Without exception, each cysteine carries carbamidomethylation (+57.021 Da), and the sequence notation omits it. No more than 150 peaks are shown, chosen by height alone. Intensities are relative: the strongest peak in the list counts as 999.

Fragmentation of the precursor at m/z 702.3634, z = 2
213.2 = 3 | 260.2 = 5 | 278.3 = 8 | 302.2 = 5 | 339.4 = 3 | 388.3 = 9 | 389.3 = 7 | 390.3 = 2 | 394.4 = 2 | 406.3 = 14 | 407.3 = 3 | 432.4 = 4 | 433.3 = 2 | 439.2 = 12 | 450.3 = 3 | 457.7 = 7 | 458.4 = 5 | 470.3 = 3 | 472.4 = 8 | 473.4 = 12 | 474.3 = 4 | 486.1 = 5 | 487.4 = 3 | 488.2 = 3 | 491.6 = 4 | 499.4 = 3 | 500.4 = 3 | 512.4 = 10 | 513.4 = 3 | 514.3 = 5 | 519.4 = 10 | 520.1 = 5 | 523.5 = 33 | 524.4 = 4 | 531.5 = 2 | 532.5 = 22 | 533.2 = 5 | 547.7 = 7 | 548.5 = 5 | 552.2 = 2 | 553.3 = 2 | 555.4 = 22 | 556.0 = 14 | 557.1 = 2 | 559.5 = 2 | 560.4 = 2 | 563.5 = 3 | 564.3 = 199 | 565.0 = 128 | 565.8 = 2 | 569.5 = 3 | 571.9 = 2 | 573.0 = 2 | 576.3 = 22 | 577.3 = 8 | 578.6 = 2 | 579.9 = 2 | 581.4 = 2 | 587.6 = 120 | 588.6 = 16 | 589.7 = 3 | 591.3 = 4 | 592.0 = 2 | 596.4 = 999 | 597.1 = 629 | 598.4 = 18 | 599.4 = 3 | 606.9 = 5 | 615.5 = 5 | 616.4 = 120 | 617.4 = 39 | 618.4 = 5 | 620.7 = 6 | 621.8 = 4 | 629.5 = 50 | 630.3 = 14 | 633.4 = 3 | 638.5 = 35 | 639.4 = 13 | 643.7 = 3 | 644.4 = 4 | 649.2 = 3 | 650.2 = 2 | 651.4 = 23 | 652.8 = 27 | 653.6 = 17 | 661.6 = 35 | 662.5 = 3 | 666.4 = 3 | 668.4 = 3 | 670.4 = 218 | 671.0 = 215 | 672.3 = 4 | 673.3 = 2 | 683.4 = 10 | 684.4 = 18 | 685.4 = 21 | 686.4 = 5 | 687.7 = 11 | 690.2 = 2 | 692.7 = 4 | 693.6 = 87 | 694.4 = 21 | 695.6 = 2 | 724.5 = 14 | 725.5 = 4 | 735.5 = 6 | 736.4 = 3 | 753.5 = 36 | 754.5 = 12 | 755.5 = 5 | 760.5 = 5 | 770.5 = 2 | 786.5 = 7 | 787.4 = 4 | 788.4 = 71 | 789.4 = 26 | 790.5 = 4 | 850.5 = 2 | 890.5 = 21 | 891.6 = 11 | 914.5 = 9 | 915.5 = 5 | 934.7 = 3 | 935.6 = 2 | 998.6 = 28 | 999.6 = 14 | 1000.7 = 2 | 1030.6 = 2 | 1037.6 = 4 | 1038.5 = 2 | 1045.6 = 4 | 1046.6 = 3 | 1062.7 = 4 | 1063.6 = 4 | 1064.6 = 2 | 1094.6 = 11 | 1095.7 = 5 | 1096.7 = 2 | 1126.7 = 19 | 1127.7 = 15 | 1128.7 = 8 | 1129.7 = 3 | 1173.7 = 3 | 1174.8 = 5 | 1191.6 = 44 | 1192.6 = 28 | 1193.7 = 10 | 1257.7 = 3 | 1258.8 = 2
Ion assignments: 596.4 y10^2 | 616.4 y5 | 617.4 y5 iso1 | 629.5 b11^2 | 651.4 b6 | 652.8 y11^2 | 693.6 precursor-H2O^2 | 753.5 y6 | 754.5 y6 iso1 | 788.4 b7 | 789.4 b7 iso1 | 890.5 y7 | 891.6 y7 iso1 | 998.6 b9 | 999.6 b9 iso1 | 1191.6 y10 | 1192.6 y10 iso1
Best hit: VLPGM(ox)HHPIQMK
Est. probability: 0.99
PTMs: oxidation on M5
Chemical formula: C62H102N18O15S2
Intensity explained: 41%
Species: Homo sapiens
Precursor neutral mass: 1402.712 Da

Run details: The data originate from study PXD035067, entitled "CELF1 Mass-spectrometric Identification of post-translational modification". The biological source of the sample is Homo sapiens. Proteins were subjected to digestion with trypsin. For these measurements the instrument was Orbitrap Fusion Lumos and fragmentation was done by CID. Expect fragment mass errors of up to 0.5 m/z.